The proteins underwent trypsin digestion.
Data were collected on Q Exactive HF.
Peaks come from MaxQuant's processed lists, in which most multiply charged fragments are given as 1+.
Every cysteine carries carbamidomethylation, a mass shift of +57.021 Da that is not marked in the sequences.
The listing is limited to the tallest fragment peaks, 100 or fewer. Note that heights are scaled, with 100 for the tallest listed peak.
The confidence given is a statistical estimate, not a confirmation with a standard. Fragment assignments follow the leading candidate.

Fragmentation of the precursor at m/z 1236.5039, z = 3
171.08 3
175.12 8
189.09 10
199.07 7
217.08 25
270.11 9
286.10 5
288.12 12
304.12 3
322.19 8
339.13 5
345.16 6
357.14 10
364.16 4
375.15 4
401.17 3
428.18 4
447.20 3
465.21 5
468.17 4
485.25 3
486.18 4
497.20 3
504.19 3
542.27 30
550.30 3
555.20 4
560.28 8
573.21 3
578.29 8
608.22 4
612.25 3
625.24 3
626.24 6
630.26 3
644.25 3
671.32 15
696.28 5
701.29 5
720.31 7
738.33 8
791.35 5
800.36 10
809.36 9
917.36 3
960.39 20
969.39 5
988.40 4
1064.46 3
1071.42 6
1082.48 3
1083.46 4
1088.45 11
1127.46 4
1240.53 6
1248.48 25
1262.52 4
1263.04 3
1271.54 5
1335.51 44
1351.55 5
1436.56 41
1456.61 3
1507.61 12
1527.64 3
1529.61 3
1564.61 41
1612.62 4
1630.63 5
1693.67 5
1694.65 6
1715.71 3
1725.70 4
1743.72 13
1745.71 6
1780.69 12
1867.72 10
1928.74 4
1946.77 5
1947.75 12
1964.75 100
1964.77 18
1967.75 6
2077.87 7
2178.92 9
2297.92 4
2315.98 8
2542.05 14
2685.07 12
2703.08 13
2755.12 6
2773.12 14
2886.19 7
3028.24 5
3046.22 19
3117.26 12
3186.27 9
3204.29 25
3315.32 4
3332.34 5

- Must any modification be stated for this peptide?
  No modification to report.

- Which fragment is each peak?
  175.12 → y1
189.09 → a2
199.07 → b2-18
217.08 → b2
270.11 → b3-18
286.10 → internal SES-18
288.12 → b3
304.12 → internal SES
322.19 → y2
345.16 → internal ACL
357.14 → b4-18
364.16 → internal PEH
375.15 → b4
401.17 → internal PSSE
465.21 → internal PEHT
485.25 → y3
486.18 → b5-18
497.20 → internal EGYF
504.19 → b5
542.27 → y4
573.21 → b6-18
578.29 → internal PEHTL
644.25 → b7-18
671.32 → y5
800.36 → y6
917.36 → b9-18
960.39 → y7
988.40 → b10-18
1071.42 → y8-17
1088.45 → y8
1127.46 → b22-18(2+)
1248.48 → y9
1262.52 → y22-18(2+)
1263.04 → y22-17(2+)
1271.54 → y22(2+)
1335.51 → y10
1351.55 → y23(2+)
1436.56 → y11
1507.61 → y12
1529.61 → b14
1564.61 → y13
1612.62 → b15-18
1630.63 → b15
1693.67 → y14
1725.70 → b16-18
1743.72 → b16
1780.69 → y15
1867.72 → y16
1946.77 → y17-18
1947.75 → y17-17
1964.77 → y17
2077.87 → y18
2178.92 → y19
2297.92 → y20-18
2315.98 → y20
2542.05 → y22
2685.07 → y23-17
2755.12 → y24-18
2773.12 → y24
2886.19 → y25
3028.24 → y26-18
3046.22 → y26
3117.26 → y27
3186.27 → y28-18
3204.29 → y28
3315.32 → y29-18

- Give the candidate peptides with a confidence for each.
  SEASESACLACPEHTLPSSEGATSCQCEEGYFR
Assignment confidence: 0.99

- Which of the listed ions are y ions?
  y1, y2, y3, y4, y5, y6, y7, y8, y9, y10, y11, y12, y13, y14, y15, y16, y17, y18, y19, y20, y22, y23, y24, y25, y26, y27 and y28.